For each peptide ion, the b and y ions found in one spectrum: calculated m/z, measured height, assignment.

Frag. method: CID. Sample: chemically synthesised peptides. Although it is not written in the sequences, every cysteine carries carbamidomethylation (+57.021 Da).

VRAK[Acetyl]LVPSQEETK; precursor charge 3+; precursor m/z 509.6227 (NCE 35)
• (305.705 | 70) <b5++>
• (355.240 | 1000) <b6++>
• (403.766 | 10) <b7++>
• (409.698 | 620) <y7++>
• (459.232 | 30) <y8++>
• (497.319 | 50) <b4>
• (610.404 | 170) <b5>
• (690.878 | 10) <b12++>
• (709.472 | 320) <b6>
• (721.336 | 10) <y6>
• (818.389 | 600) <y7>

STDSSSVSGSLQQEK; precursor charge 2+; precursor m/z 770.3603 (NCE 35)
• (276.155 | 30) <y2>
• (304.114 | 10) <b3>
• (391.146 | 30) <b4>
• (404.214 | 70) <y3>
• (478.178 | 30) <b5>
• (532.273 | 120) <y4>
• (565.210 | 30) <b6>
• (575.291 | 10) <y11++>
• (618.807 | 30) <y12++>
• (645.357 | 90) <y5>
• (664.278 | 150) <b7>
• (676.320 | 70) <y13++>
• (726.844 | 20) <y14++>
• (732.389 | 140) <y6>
• (751.310 | 120) <b8>
• (789.410 | 430) <y7>
• (808.332 | 30) <b9>
• (876.442 | 1000) <y8>
• (895.364 | 30) <b10>
• (975.511 | 170) <y9>
• (1008.448 | 50) <b11>
• (1062.543 | 180) <y10>
• (1136.507 | 80) <b12>
• (1149.575 | 90) <y11>
• (1236.607 | 30) <y12>
• (1264.565 | 70) <b13>
• (1393.608 | 60) <b14>

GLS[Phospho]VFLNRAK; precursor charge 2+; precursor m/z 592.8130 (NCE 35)
• (171.113 | 20) <b2>
• (218.150 | 60) <y2>
• (338.111 | 160) <b3>
• (374.251 | 210) <y3>
• (424.261 | 840) <y7++>
• (437.180 | 40) <b4>
• (488.294 | 450) <y4>
• (507.760 | 580) <y8++>
• (564.302 | 290) <y9++>
• (584.248 | 340) <b5>
• (601.378 | 400) <y5>
• (697.332 | 10) <b6>
• (748.446 | 1000) <y6>
• (811.375 | 30) <b7>
• (847.515 | 580) <y7>
• (967.476 | 120) <b8>
• (1014.513 | 40) <y8>
• (1038.513 | 190) <b9>

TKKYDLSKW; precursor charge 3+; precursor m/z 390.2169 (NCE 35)
• (205.097 | 245) <y1>
• (230.150 | 151) <b2>
• (261.158 | 38) <b4++>
• (267.158 | 57) <y4++>
• (318.671 | 830) <b5++>
• (324.671 | 38) <y5++>
• (333.192 | 151) <y2>
• (358.245 | 94) <b3>
• (375.213 | 1000) <b6++>
• (406.203 | 19) <y6++>
• (418.729 | 38) <b7++>
• (420.224 | 415) <y3>
• (470.250 | 660) <y7++>
• (482.777 | 585) <b8++>
• (521.308 | 76) <b4>
• (533.308 | 528) <y4>
• (534.298 | 642) <y8++>
• (636.335 | 94) <b5>
• (648.335 | 113) <y5>
• (749.419 | 38) <b6>
• (811.398 | 38) <y6>
• (836.451 | 76) <b7>

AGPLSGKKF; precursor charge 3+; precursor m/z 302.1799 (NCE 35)
• (129.066 | 120) <b2>
• (294.181 | 10) <y2>
• (340.211 | 10) <y6++>
• (388.737 | 1000) <y7++>
• (417.248 | 390) <y8++>